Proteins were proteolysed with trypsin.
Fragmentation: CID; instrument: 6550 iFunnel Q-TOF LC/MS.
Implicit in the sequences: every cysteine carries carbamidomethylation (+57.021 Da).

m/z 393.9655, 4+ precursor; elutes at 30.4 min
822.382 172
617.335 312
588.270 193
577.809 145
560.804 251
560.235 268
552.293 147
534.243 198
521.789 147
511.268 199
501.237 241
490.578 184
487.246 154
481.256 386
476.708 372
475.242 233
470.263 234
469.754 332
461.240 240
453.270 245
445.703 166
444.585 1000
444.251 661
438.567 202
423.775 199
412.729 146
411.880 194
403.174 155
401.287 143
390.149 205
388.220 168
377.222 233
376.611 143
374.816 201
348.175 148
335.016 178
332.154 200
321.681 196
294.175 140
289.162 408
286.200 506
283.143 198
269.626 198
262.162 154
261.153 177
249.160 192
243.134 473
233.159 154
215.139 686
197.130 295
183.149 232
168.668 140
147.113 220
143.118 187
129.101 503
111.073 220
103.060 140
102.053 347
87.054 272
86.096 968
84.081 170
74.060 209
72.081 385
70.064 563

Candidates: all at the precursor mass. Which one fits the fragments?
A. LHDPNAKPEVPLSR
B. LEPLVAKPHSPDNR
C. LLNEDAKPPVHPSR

B

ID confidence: fairly high, 90%
What each peak is:
mz,ion
70.06,immonium P
72.08,immonium V
84.08,immonium K-NH3
86.10,immonium L/I
87.05,immonium N
215.14,a2
243.13,b2
289.16,y2
444.25,y12+++
444.59,y12+++ 13C
453.27,b4
501.24,y4
511.27,y9++
552.29,y10-NH3++
560.80,y10++
588.27,y5
617.34,y11++
822.38,y7